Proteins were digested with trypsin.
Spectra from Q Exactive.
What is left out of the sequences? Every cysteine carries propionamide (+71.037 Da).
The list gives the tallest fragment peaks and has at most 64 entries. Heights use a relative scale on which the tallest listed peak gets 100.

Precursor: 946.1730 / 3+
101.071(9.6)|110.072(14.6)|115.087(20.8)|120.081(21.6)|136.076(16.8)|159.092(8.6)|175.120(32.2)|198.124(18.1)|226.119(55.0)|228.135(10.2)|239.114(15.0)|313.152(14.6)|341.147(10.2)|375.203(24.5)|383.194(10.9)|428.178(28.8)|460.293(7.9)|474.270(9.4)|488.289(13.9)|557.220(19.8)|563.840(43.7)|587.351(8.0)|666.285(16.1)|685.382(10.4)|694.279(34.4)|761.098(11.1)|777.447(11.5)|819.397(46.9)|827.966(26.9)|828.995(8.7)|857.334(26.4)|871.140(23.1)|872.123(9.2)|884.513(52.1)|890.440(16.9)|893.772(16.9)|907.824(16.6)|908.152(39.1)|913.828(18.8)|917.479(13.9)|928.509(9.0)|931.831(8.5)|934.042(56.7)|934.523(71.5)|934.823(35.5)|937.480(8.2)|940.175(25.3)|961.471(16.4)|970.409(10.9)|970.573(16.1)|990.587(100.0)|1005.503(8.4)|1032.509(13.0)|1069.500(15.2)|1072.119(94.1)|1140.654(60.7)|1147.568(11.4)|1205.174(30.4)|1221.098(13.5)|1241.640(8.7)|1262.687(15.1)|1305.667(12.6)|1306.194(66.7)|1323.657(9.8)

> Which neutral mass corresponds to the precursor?
From (m/z − 1.00728) × 3 we get 2835.497 Da.

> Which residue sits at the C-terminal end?
That is arginine (R).

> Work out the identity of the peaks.
175.120 is y1, 970.573 is y9, 563.840 is y10^2, 685.382 is y13^2, 777.447 is y15^2, 827.966 is y16^2, 884.513 is y17^2, 934.042 is y18^2, 990.587 is y19^2, 1072.119 is y20^2, 1140.654 is y21^2, 1205.174 is y22^2, 1262.687 is y23^2, 1306.194 is y24^2, 871.140 is y24^3, 913.828 is y25^3, 226.119 is b2, 313.152 is b3, 428.178 is b4, 557.220 is b5, 694.279 is b6, 857.334 is b7, 1069.500 is b9, 198.124 is a2, 666.285 is a6, 940.175 is precursor-H2O^3, 101.071 is imm(Q), 110.072 is imm(H), 136.076 is imm(Y)

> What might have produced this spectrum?
PQSDEHYLVITALGADRPGIVNTITR
Conf.: 99%